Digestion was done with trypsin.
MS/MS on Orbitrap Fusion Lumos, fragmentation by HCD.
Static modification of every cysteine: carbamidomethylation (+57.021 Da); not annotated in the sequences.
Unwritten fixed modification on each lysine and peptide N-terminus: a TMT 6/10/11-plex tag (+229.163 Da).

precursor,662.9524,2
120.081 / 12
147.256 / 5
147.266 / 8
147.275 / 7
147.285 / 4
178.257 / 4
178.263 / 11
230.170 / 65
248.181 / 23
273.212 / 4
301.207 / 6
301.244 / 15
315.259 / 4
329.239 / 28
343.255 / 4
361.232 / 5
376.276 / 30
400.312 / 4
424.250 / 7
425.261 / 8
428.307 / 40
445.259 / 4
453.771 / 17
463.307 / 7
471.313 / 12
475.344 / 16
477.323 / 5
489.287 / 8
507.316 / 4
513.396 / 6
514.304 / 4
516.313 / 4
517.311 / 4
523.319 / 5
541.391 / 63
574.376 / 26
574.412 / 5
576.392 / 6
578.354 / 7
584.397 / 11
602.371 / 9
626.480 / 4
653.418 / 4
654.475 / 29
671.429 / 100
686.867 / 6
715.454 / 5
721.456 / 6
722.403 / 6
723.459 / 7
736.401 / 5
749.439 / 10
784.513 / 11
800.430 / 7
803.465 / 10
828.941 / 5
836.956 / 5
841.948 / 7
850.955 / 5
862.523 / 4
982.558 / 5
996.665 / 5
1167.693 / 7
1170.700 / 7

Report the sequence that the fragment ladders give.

The precursor sits at m/z 662.9524 with charge 2+, so the neutral mass is 1323.890 Da.

The y ions, taken from the C-terminus, build up from water plus a proton (19.018):
y1 376.276: +357.258 = K(+229.16)
y2 477.323: +101.047 = T
y3 574.376: +97.053 = P
y4 671.429: +97.053 = P
y5 784.513: +113.084 = L/I
y7 996.665: +212.152 = a mass that would fit L/I + V
Beyond the last y ion, up to the whole peptide (MH+): 328.23 = V with the terminal +229.16

From the N-terminus, the b series, with one proton (1.007) as its origin:
b1 329.239: +328.232 = V with the terminal +229.16
b2 428.307: +99.068 = V
b3 541.391: +113.084 = L/I
b4 654.475: +113.084 = L/I

The spectrum is assigned to VVLLPPTK, calculated mass 1323.890 Da. Telling L from I takes more than these masses.

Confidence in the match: 0.99
Marked peaks:
  230.170 cleaved tag
  301.244 a1
  329.239 b1
  376.276 y1
  400.312 a2
  428.307 b2
  477.323 y2
  513.396 a3
  541.391 b3
  574.376 y3
  626.480 a4
  653.418 y4-H2O
  654.475 b4
  671.429 y4
  784.513 y5
  996.665 y7